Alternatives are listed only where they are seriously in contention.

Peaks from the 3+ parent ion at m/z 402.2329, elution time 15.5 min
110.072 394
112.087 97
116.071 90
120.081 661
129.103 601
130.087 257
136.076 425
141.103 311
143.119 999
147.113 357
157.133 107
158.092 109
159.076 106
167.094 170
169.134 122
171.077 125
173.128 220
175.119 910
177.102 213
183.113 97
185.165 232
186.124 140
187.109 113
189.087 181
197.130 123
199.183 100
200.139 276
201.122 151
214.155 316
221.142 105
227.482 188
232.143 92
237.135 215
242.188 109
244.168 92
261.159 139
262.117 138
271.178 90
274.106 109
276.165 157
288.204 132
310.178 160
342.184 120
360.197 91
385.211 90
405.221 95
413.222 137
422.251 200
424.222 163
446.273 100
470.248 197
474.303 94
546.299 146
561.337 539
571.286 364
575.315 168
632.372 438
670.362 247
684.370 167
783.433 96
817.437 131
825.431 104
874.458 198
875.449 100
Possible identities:
- [+57.0215]-KVHVIFNYK | 40%
- KVH[+57.0215]VIFNYK | 35%
- K[+57.0215]VHVIFNYK | 15%
Same sequence; the site is what is uncertain.
From protein: Calreticulin (CALR, P27797) | Residues: 143-151 | Species: Homo sapiens
Ion assignments (first sequence):
* 110.07 = immonium H
* 120.08 = immonium F
* 129.10 = y(1)-18
* 130.09 = y(1)-17
* 136.08 = immonium Y
* 147.11 = y(1)
* 186.12 = b(1)
* 261.16 = b(4)^2
* 310.18 = y(2)
* 405.22 = b(3)-17
* 422.25 = b(3)
* 424.22 = y(3)
* 571.29 = y(4)
* 684.37 = y(5)
* 783.43 = y(6)

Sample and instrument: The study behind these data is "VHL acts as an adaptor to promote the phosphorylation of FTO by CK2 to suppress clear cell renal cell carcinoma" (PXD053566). Biological source: Homo sapiens. The digest was prepared with trypsin. Instrument and fragmentation method: Q Exactive HF, HCD.